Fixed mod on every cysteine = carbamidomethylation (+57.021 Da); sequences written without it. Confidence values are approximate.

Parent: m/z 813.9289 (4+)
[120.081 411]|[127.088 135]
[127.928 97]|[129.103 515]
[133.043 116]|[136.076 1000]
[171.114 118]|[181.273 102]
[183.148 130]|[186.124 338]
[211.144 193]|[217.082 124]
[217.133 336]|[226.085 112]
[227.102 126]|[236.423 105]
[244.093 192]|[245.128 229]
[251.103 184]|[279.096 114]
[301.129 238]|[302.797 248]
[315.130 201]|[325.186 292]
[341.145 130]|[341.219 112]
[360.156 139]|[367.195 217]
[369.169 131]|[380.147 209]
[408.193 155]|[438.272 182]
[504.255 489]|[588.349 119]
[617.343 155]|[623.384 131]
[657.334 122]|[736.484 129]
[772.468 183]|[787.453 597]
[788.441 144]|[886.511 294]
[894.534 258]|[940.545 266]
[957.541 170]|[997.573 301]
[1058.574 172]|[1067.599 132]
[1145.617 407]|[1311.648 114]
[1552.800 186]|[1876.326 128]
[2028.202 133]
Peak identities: 120.081 Imm-F; 129.103 y1-H2O; 136.076 Imm-Y; 171.114 b2; 186.124 y2-H2O; 315.130 int(AQD); 325.186 int(PLN); 341.145 int(QDP); 341.219 int(LNI); 360.156 int(DPF); 367.195 y3; 408.193 int(PFY); 438.272 int(PLNI); 504.255 y4; 617.343 y5; 623.384 b6; 736.484 b7; 787.453 y7; 886.511 y8; 894.534 b9; 957.541 y9; 1145.617 y11; 1552.800 y14
Proposed sequence: IGKPLNITGLTDYAQDPFYSTAVGLLHYGK (90%)
PTMs: none; Intensity explained: 57%; Backbone bonds with an ion: 12 of 29; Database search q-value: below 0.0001; Organism: Proteus mirabilis; Precursor neutral mass: 3251.686 Da; Stretches of unproven order: I1-G2, K3-N6, T8-G9, L10-D16, P17-Y19, S20-T21, G24-L25, Y28-K30

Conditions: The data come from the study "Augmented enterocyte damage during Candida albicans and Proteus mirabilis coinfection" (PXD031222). Species listed for the study: Candida albicans and Proteus mirabilis HI4320. Recorded for this sample: strain: HI4320; medium: KBM cell culture medium; treatment: none (unconditioned medium); time: 5 h. enzyme=trypsin. Measured on Q Exactive HF.